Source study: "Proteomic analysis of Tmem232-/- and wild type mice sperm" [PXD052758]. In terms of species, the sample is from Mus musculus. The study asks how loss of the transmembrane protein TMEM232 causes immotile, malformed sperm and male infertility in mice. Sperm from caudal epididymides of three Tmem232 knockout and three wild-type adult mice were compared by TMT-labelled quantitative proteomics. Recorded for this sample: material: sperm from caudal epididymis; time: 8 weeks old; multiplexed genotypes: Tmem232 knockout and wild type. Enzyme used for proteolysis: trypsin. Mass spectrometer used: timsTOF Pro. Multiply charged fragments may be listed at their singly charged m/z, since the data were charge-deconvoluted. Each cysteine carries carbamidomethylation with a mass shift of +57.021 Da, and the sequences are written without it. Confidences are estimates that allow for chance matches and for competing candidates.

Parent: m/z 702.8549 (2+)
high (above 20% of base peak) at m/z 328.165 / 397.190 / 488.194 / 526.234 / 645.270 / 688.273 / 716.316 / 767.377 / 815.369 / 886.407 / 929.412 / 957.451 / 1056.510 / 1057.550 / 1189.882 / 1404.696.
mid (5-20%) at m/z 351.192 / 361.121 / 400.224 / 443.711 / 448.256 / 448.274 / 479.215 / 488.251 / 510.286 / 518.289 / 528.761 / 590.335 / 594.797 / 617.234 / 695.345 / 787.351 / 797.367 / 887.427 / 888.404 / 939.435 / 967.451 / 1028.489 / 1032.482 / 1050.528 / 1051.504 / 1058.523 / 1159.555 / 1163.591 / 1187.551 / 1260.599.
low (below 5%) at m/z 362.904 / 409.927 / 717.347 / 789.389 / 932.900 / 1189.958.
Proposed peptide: M[Oxidation]LLCE[Dehydrated]AVAAVMAK (70%)
Measured neutral mass: 1403.695 Da
Ion assignments: 448.256 (y4) | 590.335 (y6) | 645.270 (b5) | 716.316 (b6) | 797.367 (b7-18) | 815.369 (b7) | 886.407 (b8) | 939.435 (b9-18) | 957.451 (b9) | 1056.510 (b10) | 1159.555 (a11) | 1187.551 (b11) | 1404.696 (prec)